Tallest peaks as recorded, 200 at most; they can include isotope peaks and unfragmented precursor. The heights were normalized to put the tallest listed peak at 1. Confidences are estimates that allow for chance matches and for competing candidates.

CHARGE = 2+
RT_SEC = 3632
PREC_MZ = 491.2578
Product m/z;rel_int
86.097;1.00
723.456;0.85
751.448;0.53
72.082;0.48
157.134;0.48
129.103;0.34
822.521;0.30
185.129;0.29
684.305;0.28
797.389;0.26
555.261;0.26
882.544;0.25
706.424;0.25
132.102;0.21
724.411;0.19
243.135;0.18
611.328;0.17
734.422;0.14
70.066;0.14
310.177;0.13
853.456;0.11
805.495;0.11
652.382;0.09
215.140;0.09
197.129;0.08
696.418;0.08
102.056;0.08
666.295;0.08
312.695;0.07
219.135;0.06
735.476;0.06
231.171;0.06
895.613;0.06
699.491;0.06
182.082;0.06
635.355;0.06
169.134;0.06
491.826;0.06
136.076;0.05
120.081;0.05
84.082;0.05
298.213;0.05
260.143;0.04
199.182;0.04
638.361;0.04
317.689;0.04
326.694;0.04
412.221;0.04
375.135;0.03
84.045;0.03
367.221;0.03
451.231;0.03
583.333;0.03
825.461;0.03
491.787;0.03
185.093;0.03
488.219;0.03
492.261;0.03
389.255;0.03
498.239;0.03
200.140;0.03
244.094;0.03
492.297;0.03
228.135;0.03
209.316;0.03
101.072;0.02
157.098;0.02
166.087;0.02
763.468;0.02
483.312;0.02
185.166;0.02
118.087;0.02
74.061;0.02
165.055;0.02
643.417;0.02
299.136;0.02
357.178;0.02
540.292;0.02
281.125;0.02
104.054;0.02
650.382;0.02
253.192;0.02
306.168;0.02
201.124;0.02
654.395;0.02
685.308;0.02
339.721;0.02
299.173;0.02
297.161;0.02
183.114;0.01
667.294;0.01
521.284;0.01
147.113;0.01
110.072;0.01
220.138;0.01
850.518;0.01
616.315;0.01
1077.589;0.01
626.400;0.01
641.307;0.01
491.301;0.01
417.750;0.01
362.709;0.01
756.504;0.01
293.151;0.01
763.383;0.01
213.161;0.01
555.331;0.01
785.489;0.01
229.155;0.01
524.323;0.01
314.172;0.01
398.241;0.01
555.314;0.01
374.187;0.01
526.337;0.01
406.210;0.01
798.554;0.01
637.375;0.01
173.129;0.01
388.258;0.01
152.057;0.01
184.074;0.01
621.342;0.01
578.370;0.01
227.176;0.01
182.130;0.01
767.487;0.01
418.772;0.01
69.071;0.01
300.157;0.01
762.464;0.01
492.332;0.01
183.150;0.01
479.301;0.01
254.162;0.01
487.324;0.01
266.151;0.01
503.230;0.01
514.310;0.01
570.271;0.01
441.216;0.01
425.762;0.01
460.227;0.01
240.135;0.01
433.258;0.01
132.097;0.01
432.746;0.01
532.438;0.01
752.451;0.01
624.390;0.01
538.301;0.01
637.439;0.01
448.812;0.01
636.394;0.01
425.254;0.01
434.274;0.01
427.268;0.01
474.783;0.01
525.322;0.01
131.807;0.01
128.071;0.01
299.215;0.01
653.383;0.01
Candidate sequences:
1. ALIEGGMKY (high)
Formula: C44H72N10O13S; Monoisotopic mass: 980.5001 Da; Error: +1.0 ppm; Backbone bonds with an ion: 7 of 8; Source protein: Protein tyrosine phosphatase type IVA 1 (PTP4A1, Q93096); Neutral mass: 980.501 Da
Peaks accounted for: 84.045 -> imm E-H2O; 84.082 -> imm K-NH3; 86.097 -> imm L/I; 102.056 -> imm E; 104.054 -> imm M; 136.076 -> imm Y; 157.134 -> a2; 182.082 -> y1; 185.129 -> b2; 244.094 -> internal EGG; 293.151 -> y2-NH3; 298.213 -> b3; 299.215 -> b3 iso1; 300.157 -> internal IEG; 310.177 -> y2; 357.178 -> internal IEGG; 374.187 -> internal GGMK; 375.135 -> internal EGGM; 441.216 -> y3; 498.239 -> y4; 555.261 -> y5; 666.295 -> y6-H2O; 667.294 -> y6-H2O iso1; 684.305 -> y6; 685.308 -> y6 iso1; 797.389 -> y7

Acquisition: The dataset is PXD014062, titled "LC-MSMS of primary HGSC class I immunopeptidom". Sample source (organism): Homo sapiens. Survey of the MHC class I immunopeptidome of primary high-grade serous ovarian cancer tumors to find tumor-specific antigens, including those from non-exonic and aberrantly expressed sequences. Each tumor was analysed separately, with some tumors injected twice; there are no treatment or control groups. Experimental condition: material: ovarian tumor tissue; clinical group: high-grade serous ovarian carcinoma; extract: MHC class I immunoprecipitated peptides (W6/32). No protease step here; the peptides were measured undigested. For these measurements the instrument was Q Exactive HF.